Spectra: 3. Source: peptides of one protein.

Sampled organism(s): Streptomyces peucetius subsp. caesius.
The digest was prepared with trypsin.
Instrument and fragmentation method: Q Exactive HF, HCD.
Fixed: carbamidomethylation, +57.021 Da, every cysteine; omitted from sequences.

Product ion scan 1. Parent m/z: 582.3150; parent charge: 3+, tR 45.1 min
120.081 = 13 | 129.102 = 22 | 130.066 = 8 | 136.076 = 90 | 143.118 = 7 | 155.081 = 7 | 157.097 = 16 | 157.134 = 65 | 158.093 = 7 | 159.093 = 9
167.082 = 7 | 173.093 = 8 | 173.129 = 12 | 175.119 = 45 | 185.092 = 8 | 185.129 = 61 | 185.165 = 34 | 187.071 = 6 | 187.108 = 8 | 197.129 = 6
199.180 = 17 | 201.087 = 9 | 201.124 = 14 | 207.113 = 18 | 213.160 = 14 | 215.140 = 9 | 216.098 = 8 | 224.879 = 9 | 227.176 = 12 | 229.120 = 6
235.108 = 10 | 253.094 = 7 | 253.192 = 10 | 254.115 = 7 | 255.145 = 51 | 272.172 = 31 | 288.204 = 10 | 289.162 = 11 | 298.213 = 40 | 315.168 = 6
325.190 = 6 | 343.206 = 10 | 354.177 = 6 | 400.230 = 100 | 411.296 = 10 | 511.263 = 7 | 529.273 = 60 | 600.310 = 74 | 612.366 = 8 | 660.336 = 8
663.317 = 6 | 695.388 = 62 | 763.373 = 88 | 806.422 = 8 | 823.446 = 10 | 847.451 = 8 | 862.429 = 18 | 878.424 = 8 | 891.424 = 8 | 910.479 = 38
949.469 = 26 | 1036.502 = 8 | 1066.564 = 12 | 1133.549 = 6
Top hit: AIILSGGPSSVYAEGAPR [confident]
Explained peaks: y1 (175.119), y2 (272.172), y3 (343.206), y4 (400.230), y5 (529.273), y6 (600.310), y7 (763.373), y9 (949.469), y10 (1036.502), y11 (1133.549), b2 (185.129), b3 (298.213), b4 (411.296), b7 (612.366), y1-NH3 (158.093), y2-NH3 (255.145), y5-H2O (511.263), a2 (157.134), int GP (155.081), int PS-CO (157.097), int PS-H2O (167.082), int AE-CO (173.093), int LS-CO (173.129), int PS (185.092), int EG (187.071), int SV (187.108), int II-CO (199.180), int AE (201.087), int LS (201.124), int YA-CO (207.113), int II (227.176), int YA (235.108), int LSGG (315.168), Imm-Y (136.076)

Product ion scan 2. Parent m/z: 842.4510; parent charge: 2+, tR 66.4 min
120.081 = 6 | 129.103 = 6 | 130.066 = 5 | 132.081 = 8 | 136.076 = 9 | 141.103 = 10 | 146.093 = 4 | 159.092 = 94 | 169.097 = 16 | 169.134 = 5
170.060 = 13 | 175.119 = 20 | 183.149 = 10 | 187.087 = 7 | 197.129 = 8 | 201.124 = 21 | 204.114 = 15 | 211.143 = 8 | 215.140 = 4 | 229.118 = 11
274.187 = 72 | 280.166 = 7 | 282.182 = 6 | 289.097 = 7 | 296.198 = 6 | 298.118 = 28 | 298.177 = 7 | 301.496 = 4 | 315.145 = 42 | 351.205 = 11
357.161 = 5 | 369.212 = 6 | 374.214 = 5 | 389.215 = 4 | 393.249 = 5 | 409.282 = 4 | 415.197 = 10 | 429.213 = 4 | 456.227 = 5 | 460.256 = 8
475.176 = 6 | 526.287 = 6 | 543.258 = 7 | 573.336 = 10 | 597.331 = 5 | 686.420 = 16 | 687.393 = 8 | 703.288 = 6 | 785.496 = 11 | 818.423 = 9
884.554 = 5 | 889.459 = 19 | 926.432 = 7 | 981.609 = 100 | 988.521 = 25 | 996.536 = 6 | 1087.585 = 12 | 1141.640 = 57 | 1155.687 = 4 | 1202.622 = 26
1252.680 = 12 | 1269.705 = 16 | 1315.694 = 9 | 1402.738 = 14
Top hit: DIWQCPVVLLADVR [confident]
Explained peaks: y1 (175.119), y2 (274.187), y3 (389.215), y4 (460.256), y5 (573.336), y6 (686.420), y7 (785.496), y7++ (393.249), y8 (884.554), y9 (981.609), y10 (1141.640), y11 (1269.705), b2 (229.118), b3 (415.197), b4 (543.258), b5 (703.288), y11-NH3 (1252.680), a2 (201.124), int PV-CO (169.134), int PV (197.129), int QC (289.097), int PVV (296.198), int WQ (315.145), int CPV (357.161), int PVVL (409.282), int CPVV (456.227), int WQC (475.176), Imm-W (159.092)

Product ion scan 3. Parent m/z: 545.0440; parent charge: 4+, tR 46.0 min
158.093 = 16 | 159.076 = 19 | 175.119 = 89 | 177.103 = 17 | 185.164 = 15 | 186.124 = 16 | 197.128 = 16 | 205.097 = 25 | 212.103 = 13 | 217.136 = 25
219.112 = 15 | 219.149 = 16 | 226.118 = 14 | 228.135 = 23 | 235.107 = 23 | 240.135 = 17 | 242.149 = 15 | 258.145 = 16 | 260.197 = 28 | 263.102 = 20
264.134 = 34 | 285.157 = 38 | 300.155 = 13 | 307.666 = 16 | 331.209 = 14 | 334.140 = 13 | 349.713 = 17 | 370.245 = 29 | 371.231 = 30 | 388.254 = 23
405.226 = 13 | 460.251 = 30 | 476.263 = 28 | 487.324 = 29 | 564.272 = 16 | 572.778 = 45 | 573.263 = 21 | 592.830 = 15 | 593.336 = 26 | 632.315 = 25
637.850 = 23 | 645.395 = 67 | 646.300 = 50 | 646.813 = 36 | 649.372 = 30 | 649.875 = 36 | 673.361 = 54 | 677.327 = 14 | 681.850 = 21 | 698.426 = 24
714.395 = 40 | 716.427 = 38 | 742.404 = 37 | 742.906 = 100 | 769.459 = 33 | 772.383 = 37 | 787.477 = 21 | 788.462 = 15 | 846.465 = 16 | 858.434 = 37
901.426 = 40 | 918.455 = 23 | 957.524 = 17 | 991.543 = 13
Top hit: KGETEQVEKDFVAATGVQLK [confident]
Explained peaks: y2 (260.197), y3 (388.254), y4 (487.324), y6 (645.395), y7 (716.427), y8 (787.477), b2 (186.124), b7 (772.383), b8 (901.426), b10++ (572.778), y3-H2O (370.245), y3-NH3 (371.231), y7-H2O (698.426), y7-H2O++ (349.713), y8-H2O (769.459), int TGV-H2O (240.135), int VAA (242.149), int TGV (258.145), int GVQ (285.157)

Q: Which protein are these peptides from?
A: GMP synthase [glutamine-hydrolyzing] (guaA, A0ABY6IA81).

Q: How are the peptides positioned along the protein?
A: AIILSGGPSSVYAEGAPR (55-72), KGETEQVEKDFVAATGVQLK (262-281), DIWQCPVVLLADVR (443-456).

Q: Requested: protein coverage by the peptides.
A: Out of 526 residues, 52; that is 10%.